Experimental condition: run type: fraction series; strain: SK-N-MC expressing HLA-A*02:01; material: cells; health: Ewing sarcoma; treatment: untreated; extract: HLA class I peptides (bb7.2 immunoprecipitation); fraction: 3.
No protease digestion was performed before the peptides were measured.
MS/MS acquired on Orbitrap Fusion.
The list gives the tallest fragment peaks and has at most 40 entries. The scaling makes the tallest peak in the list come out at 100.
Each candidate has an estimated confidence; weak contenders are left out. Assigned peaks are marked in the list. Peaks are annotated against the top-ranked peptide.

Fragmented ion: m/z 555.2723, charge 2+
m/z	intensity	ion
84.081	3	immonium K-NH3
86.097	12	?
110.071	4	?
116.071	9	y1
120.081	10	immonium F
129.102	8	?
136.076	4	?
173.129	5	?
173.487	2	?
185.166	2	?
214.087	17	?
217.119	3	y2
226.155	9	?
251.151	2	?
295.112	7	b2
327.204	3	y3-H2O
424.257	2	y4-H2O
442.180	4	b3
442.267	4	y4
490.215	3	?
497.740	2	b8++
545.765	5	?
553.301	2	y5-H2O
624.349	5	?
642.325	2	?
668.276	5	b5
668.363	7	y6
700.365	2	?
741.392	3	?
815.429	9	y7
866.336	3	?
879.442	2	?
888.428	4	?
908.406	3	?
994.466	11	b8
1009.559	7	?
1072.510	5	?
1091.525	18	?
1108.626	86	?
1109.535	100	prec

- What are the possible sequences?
  FM[Oxidation]FPEPKTP
Confidence: 0.99
Other possibilities: none in contention

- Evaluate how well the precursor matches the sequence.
  The theoretical m/z is 555.2704, which gives an error of +3.4 ppm.

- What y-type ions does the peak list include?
  y1, y2, y4, y6 and y7.

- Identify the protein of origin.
  Maternal embryonic leucine zipper kinase (MELK, Q14680), residues 439 to 447.